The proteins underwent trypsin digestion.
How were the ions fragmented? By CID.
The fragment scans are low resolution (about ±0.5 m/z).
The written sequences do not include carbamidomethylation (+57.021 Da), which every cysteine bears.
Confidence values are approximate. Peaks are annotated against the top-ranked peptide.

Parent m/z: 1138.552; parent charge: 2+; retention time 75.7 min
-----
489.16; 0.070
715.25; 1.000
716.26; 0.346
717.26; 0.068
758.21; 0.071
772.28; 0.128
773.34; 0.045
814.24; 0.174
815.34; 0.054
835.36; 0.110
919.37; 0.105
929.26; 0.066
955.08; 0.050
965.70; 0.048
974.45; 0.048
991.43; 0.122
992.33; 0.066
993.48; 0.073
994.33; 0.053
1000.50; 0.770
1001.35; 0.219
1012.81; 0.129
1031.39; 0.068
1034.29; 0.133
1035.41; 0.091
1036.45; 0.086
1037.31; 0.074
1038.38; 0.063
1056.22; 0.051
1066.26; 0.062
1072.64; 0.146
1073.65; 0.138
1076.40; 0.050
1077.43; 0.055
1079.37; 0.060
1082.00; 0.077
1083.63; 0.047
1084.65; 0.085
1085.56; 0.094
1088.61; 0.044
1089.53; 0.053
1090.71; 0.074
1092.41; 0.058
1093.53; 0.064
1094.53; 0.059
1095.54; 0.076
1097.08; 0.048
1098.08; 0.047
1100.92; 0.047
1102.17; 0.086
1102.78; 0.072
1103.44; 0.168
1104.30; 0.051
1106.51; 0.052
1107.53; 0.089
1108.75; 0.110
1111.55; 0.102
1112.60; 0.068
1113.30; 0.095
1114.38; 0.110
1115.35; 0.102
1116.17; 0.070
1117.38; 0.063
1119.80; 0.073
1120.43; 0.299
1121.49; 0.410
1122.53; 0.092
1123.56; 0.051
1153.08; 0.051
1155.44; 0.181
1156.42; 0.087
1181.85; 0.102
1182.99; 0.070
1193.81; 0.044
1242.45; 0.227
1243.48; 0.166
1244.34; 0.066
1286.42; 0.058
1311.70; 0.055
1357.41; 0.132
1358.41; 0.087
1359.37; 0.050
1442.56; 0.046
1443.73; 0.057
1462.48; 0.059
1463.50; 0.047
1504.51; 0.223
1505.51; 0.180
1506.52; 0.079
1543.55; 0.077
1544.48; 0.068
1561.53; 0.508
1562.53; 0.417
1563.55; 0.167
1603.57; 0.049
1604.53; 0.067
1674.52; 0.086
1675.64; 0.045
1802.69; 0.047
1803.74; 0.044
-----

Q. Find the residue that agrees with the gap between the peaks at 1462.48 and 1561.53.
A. A residue mass of 99.07, that of valine (V), matches the observed gap of 99.05.

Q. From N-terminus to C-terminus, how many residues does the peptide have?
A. Its length is 20 residues.

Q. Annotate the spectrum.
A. y4 = 489.16, y6 = 715.25, y6 isotope = 716.26, b7 = 772.28, b7 isotope = 773.34, y7 = 814.24, y7 isotope = 815.34, b8 = 919.37, y8 = 929.26, y18-H2O 2+ = 991.43, y18 2+ = 1000.50, b9 = 1034.29, b9 isotope = 1035.41, y19 2+ = 1082.00, b10-H2O = 1103.44, b10-H2O isotope = 1104.30, b10 = 1121.49, b10 isotope = 1122.53, y10 = 1155.44, y10 isotope = 1156.42, y11 = 1242.45, y11 isotope = 1243.48, y12 = 1357.41, y12 isotope = 1358.41, b13 = 1462.48, b13 isotope = 1463.50, y13 = 1504.51, y13 isotope = 1505.51, b14-H2O = 1543.55, b14-H2O isotope = 1544.48, b14 = 1561.53, b14 isotope = 1562.53, y14 = 1603.57, y15 = 1674.52, y15 isotope = 1675.64

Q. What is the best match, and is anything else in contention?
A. IYPLDAVFDSPEDVPEDVQK, very high

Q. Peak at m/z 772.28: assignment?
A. The peak at m/z 772.28 is b7: the first 7 residues (IYPLDAV), charge 1+.

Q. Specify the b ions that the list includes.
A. b7, b8, b9, b10, b13 and b14.

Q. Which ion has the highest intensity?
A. Assignment for m/z 715.25: y6, i.e. the last 6 residues (PEDVQK), charge 1+.